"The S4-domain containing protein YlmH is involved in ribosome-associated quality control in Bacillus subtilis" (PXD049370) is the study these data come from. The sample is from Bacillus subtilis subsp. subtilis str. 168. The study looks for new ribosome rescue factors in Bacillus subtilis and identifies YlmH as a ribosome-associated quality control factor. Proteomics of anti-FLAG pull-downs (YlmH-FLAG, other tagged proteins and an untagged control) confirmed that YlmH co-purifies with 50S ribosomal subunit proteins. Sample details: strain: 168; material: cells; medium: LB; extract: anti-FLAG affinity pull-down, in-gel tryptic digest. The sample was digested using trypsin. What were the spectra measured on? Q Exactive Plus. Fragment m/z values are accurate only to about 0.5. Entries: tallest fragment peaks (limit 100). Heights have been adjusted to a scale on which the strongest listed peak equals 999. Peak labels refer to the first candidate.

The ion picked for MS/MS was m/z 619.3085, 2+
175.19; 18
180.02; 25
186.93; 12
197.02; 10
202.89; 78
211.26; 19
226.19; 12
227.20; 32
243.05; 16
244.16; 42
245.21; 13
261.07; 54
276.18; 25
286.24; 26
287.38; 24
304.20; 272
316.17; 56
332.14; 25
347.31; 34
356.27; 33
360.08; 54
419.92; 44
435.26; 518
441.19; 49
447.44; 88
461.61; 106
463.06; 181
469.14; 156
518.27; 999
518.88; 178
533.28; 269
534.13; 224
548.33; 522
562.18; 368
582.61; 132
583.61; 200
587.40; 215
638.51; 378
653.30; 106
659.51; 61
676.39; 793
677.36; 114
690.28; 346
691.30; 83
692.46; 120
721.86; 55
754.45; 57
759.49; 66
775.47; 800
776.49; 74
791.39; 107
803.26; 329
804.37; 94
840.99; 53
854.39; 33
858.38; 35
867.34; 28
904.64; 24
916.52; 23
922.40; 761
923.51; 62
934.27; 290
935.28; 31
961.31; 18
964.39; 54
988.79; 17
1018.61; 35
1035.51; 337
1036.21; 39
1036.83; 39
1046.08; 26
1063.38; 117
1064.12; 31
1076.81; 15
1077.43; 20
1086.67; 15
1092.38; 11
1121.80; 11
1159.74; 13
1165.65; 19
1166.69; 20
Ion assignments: {"y2+ +ER": 304.20, "y3+ +M": 435.26, "y4+ +L": 548.33, "y5+ +Q": 676.39, "y6+ +V": 775.47, "y7+ +M[Oxidation]": 922.40, "y7++": 461.61, "y8+ +L": 1035.51, "y8++": 518.27, "y9+ +M": 1166.69, "y9++": 583.61, "b2+ +AM": 202.89, "b3+ +L": 316.17, "b4+ +M[Oxidation]": 463.06, "b5+ +V": 562.18, "b6+ +Q": 690.28, "b7+ +L": 803.26, "b8+ +M": 934.27, "b9+ +E": 1063.38, "y2-H2O+": 286.24, "y8-NH3+": 1018.61, "b8-H2O+": 916.52, "y5+ isotope": 677.36, "b6+ isotope": 691.30, "y6+ isotope": 776.49, "b7+ isotope": 804.37, "y7+ isotope": 923.51, "b8+ isotope": 935.28}
Candidates:
1) AMLM[Oxidation]VQLMER 99%
Elemental formula: C51H92N14O15S3 | Calculated mass: 1236.6029 Da | Share of listed intensity explained: 70% | Bonds covered: 9 of 9 | Taxon: Bacillus subtilis | Neutral mass: 1236.602 Da | Order not shown by the fragments: none